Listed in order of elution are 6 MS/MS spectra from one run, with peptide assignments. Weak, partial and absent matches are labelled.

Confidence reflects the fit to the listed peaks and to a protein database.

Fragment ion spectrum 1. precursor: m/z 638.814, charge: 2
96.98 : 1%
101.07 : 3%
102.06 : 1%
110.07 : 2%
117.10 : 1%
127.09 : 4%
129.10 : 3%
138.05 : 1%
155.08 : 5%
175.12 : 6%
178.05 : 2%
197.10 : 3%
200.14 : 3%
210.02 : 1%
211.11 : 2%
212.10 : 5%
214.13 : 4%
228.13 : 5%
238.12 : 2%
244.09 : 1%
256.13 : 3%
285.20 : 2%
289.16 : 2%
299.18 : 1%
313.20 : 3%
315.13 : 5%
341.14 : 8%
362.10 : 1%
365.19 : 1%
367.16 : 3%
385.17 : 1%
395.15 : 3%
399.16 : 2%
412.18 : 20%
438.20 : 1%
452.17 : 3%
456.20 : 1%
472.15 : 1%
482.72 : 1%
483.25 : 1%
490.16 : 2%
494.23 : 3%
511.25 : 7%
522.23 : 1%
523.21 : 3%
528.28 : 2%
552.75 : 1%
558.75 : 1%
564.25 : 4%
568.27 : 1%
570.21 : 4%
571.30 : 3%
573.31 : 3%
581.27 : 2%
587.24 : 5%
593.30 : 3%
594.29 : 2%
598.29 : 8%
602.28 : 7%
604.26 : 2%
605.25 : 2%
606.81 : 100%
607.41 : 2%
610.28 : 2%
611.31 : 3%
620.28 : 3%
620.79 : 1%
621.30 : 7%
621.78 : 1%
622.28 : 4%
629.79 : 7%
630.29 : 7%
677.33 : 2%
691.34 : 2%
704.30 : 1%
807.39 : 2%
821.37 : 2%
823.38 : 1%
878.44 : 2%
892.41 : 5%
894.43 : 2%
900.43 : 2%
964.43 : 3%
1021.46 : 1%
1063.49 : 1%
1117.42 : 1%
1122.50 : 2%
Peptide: GRVPYPGM[Oxidation]NNR 0.20; alternatively GRVPYP[Oxidation]GMNNR 0.15
The site of the modification is ambiguous.
Observed mass: 1275.613 Da
Ions assigned for the first candidate:
175.12 → y1 +R
289.16 → y2 +N
704.30 → y6
964.43 → y8 +PY
482.72 → y8 2+
1063.49 → y9 +V
214.13 → b2 +GR
313.20 → b3 +V
573.31 → b5 +PY
900.43 → y8-CH4SO
197.10 → b2-NH3
285.20 → a3
606.81 → parent-CH4SO 2+
630.29 → parent-NH3 2+

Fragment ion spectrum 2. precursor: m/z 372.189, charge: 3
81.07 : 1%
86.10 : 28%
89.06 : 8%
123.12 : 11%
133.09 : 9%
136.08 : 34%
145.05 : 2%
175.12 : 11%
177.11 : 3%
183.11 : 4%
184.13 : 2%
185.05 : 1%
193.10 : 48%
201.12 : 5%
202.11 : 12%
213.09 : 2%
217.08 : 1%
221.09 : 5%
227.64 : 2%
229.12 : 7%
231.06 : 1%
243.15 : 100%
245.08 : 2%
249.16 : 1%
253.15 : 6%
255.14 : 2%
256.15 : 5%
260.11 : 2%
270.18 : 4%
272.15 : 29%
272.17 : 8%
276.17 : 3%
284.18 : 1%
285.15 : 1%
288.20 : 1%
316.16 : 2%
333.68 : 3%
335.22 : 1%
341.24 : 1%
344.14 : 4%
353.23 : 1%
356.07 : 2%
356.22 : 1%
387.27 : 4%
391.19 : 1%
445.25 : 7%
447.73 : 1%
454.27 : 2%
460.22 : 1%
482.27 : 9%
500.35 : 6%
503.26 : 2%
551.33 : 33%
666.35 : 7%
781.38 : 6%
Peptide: GYLDDPT[Dehydrated]VPR 0.65
Observed mass: 1113.545 Da
Ions assigned:
175.12 → y1 +R
272.17 → y2 +P
454.27 → y4 +T[Dehydrated]V
227.64 → y4 2+
551.33 → y5 +P
276.17 → y5 2+
666.35 → y6 +D
333.68 → y6 2+
781.38 → y7 +D
391.19 → y7 2+
447.73 → y8 2+ +L
221.09 → b2 +GY
255.14 → y2-NH3
353.23 → y3-H2O
316.16 → b3-H2O
193.10 → a2
183.11 → int(T[Dehydrated]V)
201.12 → int(LD-CO)
213.09 → int(DP)
229.12 → int(LD)
231.06 → int(DD)
344.14 → int(LDD)
86.10 → imm L/I
136.08 → imm Y

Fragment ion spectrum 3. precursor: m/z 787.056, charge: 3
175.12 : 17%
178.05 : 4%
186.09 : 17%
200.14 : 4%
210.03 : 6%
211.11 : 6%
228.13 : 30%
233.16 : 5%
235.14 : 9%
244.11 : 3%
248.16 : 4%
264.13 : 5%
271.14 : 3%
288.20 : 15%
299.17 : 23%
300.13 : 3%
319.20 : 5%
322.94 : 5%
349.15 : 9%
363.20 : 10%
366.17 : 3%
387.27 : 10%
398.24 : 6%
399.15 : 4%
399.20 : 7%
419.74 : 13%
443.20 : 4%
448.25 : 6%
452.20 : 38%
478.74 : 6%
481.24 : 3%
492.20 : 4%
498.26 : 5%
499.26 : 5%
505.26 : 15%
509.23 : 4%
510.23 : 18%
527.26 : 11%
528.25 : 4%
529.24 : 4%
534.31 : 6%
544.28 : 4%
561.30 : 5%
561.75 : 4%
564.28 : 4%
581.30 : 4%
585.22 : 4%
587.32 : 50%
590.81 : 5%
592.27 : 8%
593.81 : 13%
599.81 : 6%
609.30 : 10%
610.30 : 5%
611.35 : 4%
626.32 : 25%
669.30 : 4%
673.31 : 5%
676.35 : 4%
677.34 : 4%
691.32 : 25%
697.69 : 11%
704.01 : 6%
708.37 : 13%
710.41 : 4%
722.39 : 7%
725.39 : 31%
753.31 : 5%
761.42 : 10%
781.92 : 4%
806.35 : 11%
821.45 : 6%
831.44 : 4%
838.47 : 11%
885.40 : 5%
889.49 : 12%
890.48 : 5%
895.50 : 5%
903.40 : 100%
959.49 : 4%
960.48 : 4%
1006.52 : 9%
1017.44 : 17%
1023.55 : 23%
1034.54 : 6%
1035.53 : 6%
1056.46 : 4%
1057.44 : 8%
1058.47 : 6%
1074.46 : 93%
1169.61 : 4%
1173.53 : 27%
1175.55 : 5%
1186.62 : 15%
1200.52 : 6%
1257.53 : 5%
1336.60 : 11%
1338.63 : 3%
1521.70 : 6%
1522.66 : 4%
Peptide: VQANNVVLGQYVGNPDGEGEATK 0.99
Backbone bonds with an ion: 17 of 22 | Protein's organism: Homo sapiens | Observed mass: 2358.146 Da | Peptide ends: one end was not made by the enzyme
Ions assigned:
248.16 → y2 +TK
319.20 → y3 +A
505.26 → y5 +GE
691.32 → y7 +GE
806.35 → y8 +D
903.40 → y9 +P
452.20 → y9 2+
1017.44 → y10 +N
509.23 → y10 2+
1074.46 → y11 +G
1173.53 → y12 +V
1336.60 → y13 +Y
228.13 → b2 +VQ
299.17 → b3 +A
527.26 → b5 +NN
626.32 → b6 +V
725.39 → b7 +V
838.47 → b8 +L
895.50 → b9 +G
1023.55 → b10 +Q
1186.62 → b11 +Y
673.31 → y7-H2O
885.40 → y9-H2O
443.20 → y9-H2O 2+
1056.46 → y11-H2O
1057.44 → y11-NH3
211.11 → b2-NH3
510.23 → b5-NH3
609.30 → b6-NH3
708.37 → b7-NH3
821.45 → b8-NH3
1006.52 → b10-NH3
200.14 → a2
499.26 → a5
186.09 → int(AN)
271.14 → int(VGN)
300.13 → int(ANN)
349.15 → int(GQY)
398.24 → int(VLGQ)
399.15 → int(PDGE)
399.20 → int(ANNV)

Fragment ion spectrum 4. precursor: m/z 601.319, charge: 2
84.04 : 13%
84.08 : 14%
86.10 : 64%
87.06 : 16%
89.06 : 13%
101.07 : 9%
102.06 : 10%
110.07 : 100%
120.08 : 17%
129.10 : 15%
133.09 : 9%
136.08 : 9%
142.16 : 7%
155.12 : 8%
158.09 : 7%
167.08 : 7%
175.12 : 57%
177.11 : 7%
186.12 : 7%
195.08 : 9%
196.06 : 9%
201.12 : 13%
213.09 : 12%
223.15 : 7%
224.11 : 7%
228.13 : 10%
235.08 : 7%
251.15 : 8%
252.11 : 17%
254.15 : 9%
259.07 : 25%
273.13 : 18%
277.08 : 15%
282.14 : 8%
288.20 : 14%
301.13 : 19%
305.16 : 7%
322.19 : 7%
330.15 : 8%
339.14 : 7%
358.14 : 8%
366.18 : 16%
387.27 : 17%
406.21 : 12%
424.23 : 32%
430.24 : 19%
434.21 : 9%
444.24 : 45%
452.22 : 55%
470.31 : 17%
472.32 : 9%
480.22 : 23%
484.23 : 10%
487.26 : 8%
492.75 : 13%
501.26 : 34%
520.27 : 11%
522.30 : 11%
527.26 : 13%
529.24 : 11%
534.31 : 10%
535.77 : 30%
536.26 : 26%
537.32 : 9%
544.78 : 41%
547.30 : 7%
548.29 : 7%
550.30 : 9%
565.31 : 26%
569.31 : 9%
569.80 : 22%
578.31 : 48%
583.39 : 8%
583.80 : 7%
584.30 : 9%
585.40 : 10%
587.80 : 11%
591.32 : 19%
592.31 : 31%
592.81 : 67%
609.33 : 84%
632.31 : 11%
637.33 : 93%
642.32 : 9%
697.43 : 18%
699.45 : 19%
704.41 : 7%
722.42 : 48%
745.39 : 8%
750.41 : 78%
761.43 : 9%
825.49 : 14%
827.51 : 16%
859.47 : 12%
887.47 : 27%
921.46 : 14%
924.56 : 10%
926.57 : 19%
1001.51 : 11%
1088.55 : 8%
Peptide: LSNHIS[Formyl]SLFR 0.70; alternatively LSNHISS[Formyl]LFR 0.20
The site of the modification is ambiguous.
Protein's organism: Homo sapiens | Observed mass: 1200.623 Da
Ions assigned for the first candidate:
175.12 → y1 +R
322.19 → y2 +F
522.30 → y4 +SL
637.33 → y5 +S[Formyl]
750.41 → y6 +I
887.47 → y7 +H
444.24 → y7 2+
1001.51 → y8 +N
501.26 → y8 2+
1088.55 → y9 +S
544.78 → y9 2+
201.12 → b2 +LS
452.22 → b4 +NH
565.31 → b5 +I
158.09 → y1-NH3
305.16 → y2-NH3
492.75 → y8-NH3 2+
535.77 → y9-H2O 2+
536.26 → y9-NH3 2+
434.21 → b4-H2O
547.30 → b5-H2O
548.29 → b5-NH3
424.23 → a4
592.31 → parent-H2O 2+
592.81 → parent-NH3 2+
223.15 → int(HI-CO)
224.11 → int(NH-CO)
251.15 → int(HI)
252.11 → int(NH)
339.14 → int(SNH)
366.18 → int(HIS[Formyl])
480.22 → int(NHIS[Formyl])
86.10 → imm L/I
87.06 → imm N
110.07 → imm H
120.08 → imm F

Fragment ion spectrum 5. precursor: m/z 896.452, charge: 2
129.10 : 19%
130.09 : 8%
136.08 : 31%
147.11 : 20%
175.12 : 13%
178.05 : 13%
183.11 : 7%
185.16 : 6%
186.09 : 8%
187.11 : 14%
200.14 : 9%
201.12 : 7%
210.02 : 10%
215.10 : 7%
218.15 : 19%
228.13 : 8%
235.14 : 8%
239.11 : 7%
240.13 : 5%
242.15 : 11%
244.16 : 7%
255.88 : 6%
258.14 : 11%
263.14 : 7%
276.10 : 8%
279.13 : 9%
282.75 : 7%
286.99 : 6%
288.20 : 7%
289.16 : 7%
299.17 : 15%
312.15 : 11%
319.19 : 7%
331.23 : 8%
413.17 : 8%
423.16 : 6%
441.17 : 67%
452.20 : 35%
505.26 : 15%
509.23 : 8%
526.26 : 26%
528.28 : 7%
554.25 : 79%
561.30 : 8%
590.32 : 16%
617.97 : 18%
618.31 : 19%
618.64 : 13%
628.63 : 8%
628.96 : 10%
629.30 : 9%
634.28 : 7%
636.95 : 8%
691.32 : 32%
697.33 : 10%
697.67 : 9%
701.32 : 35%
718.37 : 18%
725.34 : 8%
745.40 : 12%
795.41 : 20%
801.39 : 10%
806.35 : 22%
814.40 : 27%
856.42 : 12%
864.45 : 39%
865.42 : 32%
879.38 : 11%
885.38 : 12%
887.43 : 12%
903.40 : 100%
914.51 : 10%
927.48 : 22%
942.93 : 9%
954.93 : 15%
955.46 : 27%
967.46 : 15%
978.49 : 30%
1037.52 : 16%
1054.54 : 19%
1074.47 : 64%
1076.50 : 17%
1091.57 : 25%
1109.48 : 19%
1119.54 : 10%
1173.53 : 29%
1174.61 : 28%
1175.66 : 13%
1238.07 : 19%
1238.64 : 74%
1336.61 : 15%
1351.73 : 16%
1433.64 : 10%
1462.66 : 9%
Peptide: SDTHIFIIM[Oxidation]GASGDLAK 0.99
Backbone bonds with an ion: 11 of 16 | Protein's organism: Homo sapiens | Observed mass: 1790.889 Da | Peptide ends: one end was not made by the enzyme
Ions assigned:
147.11 → y1 +K
218.15 → y2 +A
331.23 → y3 +L
590.32 → y6 +SGD
718.37 → y8 +GA
865.42 → y9 +M[Oxidation]
978.49 → y10 +I
1091.57 → y11 +I
1238.64 → y12 +F
1351.73 → y13 +I
795.41 → y15 2+ +TH
441.17 → b4
554.25 → b5 +I
701.32 → b6 +F
814.40 → b7 +I
927.48 → b8 +I
129.10 → y1-H2O
130.09 → y1-NH3
200.14 → y2-H2O
201.12 → y2-NH3
423.16 → b4-H2O
413.17 → a4
526.26 → a5
864.45 → parent-CH4SO 2+
887.43 → parent-H2O 2+

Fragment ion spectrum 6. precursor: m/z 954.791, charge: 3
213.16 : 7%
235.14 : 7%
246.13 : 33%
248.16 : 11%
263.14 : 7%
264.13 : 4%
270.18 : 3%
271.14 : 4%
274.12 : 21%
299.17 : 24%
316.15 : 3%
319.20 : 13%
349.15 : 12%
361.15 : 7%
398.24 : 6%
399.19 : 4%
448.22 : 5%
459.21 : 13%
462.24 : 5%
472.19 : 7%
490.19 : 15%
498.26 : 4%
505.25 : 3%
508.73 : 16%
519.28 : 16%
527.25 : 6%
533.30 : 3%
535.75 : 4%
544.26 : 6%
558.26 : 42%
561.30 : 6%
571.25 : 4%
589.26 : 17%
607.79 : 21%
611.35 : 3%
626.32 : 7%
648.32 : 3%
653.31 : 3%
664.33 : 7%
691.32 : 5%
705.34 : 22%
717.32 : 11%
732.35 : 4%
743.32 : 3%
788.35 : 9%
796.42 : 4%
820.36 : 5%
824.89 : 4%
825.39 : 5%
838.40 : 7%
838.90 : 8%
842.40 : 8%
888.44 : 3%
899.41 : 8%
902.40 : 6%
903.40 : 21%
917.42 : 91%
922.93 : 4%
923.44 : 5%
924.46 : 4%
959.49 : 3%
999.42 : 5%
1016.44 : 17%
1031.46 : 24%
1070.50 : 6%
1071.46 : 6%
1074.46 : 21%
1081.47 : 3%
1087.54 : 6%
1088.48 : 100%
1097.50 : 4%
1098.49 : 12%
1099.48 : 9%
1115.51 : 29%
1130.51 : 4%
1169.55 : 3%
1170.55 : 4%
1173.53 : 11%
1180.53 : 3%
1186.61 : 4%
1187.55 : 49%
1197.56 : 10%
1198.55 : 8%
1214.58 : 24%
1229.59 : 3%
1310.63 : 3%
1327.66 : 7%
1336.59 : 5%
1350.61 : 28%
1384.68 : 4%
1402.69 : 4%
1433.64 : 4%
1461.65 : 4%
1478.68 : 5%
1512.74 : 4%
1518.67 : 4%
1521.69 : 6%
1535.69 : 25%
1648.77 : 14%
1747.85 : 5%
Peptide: C[Carbamidomethyl]ISEVQANNVVLGQYVGNPDGEGE[Methyl]ATK 0.85
Backbone bonds with an ion: 23 of 26 | Protein's organism: Homo sapiens | Observed mass: 2861.351 Da
Ions assigned:
248.16 → y2 +TK
319.20 → y3 +A
519.28 → y5 +GE[Methyl]
648.32 → y6 +E
705.34 → y7 +G
820.36 → y8 +D
917.42 → y9 +P
459.21 → y9 2+
1031.46 → y10 +N
1088.48 → y11 +G
1187.55 → y12 +V
1350.61 → y13 +Y
1478.68 → y14 +Q
1535.69 → y15 +G
1648.77 → y16 +L
824.89 → y16 2+
1747.85 → y17 +V
274.12 → b2 +C[Carbamidomethyl]I
361.15 → b3 +S
490.19 → b4 +E
589.26 → b5 +V
717.32 → b6 +Q
788.35 → b7 +A
902.40 → b8 +N
1016.44 → b9 +N
1115.51 → b10 +V
1214.58 → b11 +V
1327.66 → b12 +L
1384.68 → b13 +G
1512.74 → b14 +Q
316.15 → y6-NH3 2+
899.41 → y9-H2O
1071.46 → y11-NH3
1169.55 → y12-H2O
1461.65 → y14-NH3
1518.67 → y15-NH3
472.19 → b4-H2O
571.25 → b5-H2O
999.42 → b9-NH3
1097.50 → b10-H2O
1098.49 → b10-NH3
1197.56 → b11-NH3
1310.63 → b12-NH3
246.13 → a2
213.16 → int(VL)
235.14 → int(YV-CO)
263.14 → int(YV)
270.18 → int(VLG)
271.14 → int(VGN)
299.17 → int(VQA)
349.15 → int(GQY)
398.24 → int(VLGQ)
399.19 → int(ANNV)
448.22 → int(GQYV)
825.39 → y16 2+ iso1
1170.55 → y12-H2O iso1

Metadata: The sample was obtained from Homo sapiens. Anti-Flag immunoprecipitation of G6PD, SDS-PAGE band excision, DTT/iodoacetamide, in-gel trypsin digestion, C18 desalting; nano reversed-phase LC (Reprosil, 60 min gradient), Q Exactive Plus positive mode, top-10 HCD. The proteins had been digested by trypsin. The peptide ions were fragmented by HCD.